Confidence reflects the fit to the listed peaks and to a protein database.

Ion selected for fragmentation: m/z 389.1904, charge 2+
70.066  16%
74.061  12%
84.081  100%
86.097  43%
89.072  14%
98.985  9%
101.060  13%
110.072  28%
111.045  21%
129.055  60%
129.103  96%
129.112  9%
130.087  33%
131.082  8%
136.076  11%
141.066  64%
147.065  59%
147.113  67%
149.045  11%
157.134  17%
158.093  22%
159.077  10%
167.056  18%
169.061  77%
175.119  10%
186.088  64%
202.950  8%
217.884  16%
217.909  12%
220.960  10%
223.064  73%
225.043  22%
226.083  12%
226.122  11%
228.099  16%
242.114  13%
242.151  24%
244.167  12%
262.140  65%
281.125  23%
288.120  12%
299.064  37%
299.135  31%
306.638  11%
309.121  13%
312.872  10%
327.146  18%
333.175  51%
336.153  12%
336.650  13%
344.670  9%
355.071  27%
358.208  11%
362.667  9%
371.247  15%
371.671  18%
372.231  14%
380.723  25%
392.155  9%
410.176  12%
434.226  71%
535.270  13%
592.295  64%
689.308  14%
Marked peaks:
147.113 → y1 +K
262.140 → y2 +D
333.175 → y3 +A
434.226 → y4 +T
535.270 → y5 +T
592.295 → y6 +G
186.088 → b2 +AN
129.103 → y1-H2O
130.087 → y1-NH3
689.308 → y7-NH3
344.670 → y7-H2O^2
169.061 → b2-NH3
226.083 → b3-NH3
158.093 → a2
288.120 → int TAD
74.061 → immonium T
84.081 → immonium K-NH3
Peptide candidates:
1) ANGTTADK - secure, 99%
Mods: none
Formula: C30H52N10O14
Mass error: -0.3 ppm
Explained intensity: 45%
Bonds covered: 6 of 7
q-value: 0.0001
From protein: Immunoglobulin G-binding protein A (spa, P38507)
Residues: 429-436
Species: Staphylococcus aureus
Observed mass: 776.366 Da

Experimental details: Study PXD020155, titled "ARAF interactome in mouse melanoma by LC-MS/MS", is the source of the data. The biological source of the sample is Mus musculus. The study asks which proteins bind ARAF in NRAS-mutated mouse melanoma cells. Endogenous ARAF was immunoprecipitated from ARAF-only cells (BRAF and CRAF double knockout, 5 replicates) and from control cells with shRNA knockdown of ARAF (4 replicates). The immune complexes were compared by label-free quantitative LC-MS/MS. Experimental condition: strain: NRAS-mutated mouse melanoma cells; material: cultured melanoma cells; medium: HAM F-12 with 10% fetal bovine serum; extract: anti-ARAF immunoprecipitation, on-bead tryptic digest. Enzymatic digestion was performed using trypsin. Data were collected with HCD fragmentation on Q Exactive HF-X.